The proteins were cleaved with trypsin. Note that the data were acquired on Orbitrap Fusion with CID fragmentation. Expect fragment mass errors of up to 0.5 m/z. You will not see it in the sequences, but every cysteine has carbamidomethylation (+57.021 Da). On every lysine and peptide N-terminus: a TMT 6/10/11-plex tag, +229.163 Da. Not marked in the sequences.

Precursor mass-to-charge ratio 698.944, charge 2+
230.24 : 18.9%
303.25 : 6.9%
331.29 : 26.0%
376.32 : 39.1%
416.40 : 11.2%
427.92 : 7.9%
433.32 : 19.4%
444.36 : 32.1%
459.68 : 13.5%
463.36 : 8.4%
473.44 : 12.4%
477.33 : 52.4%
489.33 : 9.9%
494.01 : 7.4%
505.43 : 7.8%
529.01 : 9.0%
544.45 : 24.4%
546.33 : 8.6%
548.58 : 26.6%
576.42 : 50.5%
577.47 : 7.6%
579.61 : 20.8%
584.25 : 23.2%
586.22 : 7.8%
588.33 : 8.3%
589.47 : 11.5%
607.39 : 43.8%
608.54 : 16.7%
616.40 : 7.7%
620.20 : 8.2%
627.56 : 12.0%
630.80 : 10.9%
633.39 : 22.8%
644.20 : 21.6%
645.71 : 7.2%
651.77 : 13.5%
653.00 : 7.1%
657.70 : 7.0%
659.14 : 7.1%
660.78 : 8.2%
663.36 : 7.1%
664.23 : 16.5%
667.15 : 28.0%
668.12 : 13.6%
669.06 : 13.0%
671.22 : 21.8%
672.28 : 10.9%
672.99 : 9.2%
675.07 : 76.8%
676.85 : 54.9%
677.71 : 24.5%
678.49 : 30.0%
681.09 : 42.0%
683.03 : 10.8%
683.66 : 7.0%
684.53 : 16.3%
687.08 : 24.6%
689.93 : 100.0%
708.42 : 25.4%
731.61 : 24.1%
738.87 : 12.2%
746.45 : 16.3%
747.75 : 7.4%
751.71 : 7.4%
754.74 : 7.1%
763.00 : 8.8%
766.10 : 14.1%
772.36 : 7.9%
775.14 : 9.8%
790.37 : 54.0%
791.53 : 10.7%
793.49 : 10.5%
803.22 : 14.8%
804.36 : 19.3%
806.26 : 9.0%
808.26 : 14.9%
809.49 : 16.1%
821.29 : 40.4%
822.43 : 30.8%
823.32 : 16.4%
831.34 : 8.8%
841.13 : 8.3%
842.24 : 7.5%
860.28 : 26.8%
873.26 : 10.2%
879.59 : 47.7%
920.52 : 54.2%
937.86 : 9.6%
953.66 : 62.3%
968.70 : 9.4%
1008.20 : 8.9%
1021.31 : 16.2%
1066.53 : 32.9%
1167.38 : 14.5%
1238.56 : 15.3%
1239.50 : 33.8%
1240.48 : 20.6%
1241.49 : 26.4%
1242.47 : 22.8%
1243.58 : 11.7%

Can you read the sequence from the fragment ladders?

The precursor sits at m/z 698.944 with charge 2+, so the neutral mass is 1395.873 Da.

With water plus a proton (19.018) as the starting point, the y ladder from the C-terminus reads:
y1 376.32: +357.30 = K(+229.16)
y2 477.33: +101.01 = T
y3 576.42: +99.09 = V
y5 790.37: +213.95 = maybe D + V, or L/I + T; order not shown
y6 953.66: +163.29 = Y
y7 1066.53: +112.87 = L/I
Gap from the last y ion to MH+: 330.35 = T with the terminal +229.16

Reading the b ions from the N-terminus, with a proton (1.007) as the start:
b1 331.29: +330.28 = T with the terminal +229.16
b2 444.36: +113.07 = L/I
b3 607.39: +163.03 = Y
b4 708.42: +101.03 = T
b6 920.52: +212.10 = maybe D + P, or L/I + V; order not shown
From: last b ion; to: whole peptide (MH+ - H2O); difference: 458.35 = maybe K(+229.16) + T; order not shown

Across the two ladders, b 708.42 to the complement of y 576.42: 113.05 = L/I

Result: TLYTLVTK, 1395.874 Da (calculated). The steps do not tell L from I, so the letters chosen there are not shown by the ladders.

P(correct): 99%
Peak assignments:
m/z 689.93: parent-H2O 2+
m/z 953.66: y6
m/z 920.52: b6
m/z 790.37: y5
m/z 477.33: y2
m/z 576.42: y3
m/z 607.39: b3
m/z 376.32: y1
m/z 1066.53: y7
m/z 444.36: b2
m/z 331.29: b1
m/z 708.42: b4
m/z 608.54: b3 13C
m/z 589.47: b3-H2O
m/z 416.40: a2
m/z 791.53: y5 13C
m/z 577.47: y3 13C
m/z 303.25: a1